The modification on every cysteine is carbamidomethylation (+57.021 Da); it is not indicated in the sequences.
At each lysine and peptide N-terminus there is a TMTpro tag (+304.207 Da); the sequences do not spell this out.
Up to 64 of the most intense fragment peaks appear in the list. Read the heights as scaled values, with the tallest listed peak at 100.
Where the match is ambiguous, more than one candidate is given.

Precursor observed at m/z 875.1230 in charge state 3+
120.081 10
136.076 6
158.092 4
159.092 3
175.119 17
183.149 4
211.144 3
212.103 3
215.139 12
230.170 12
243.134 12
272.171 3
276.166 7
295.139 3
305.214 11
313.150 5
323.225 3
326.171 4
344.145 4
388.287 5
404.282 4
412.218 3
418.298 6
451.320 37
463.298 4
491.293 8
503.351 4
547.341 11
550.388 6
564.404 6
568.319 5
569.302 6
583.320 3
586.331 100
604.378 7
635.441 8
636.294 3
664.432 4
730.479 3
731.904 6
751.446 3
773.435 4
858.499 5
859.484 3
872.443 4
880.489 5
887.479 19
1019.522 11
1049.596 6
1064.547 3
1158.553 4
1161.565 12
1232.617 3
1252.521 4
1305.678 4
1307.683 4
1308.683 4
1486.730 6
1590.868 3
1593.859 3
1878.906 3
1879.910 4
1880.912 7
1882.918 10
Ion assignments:
175.12 y1 +R
586.33 y5
1161.57 y10
1486.73 y13 +PLD
872.44 y15++ +TR
491.29 b1 +W
604.38 b2 +L
751.45 b3 +F
880.49 b4 +E
731.90 b9++
1019.52 b14++
158.09 y1-NH3
568.32 y5-H2O
569.30 y5-NH3
463.30 a1
183.15 internal PL-CO
211.14 internal PL
295.14 internal PSQ-H2O
313.15 internal PSQ
326.17 internal PLD
412.22 internal PSQV
120.08 imm(F)
159.09 imm(W)
305.21 whole tag
Peptide candidates:
  WLFETRPLDAFNQDPSQVR [90%]
Modified residues: only the fixed ones; Molecular formula: C113[13C]7H180N30[15N]2O34; Matched intensity: 49%; Cleavages seen: 8 of 18; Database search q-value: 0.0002; Source protein: Xin actin-binding repeat-containing protein 1 (Xirp1, O70373); Taxon: Mus musculus; Observed mass: 2622.347 Da

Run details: The biological material was derived from Mus musculus. Conditions of this sample: strain: C57BL/6J; material: embryonic heart ventricle; time: embryonic day 15.5; multiplexed genotypes: wild type and homozygous Actn2 p.Met228Thr (6 each). Digestion of the proteins employed trypsin. What were the spectra measured on? Q Exactive HF.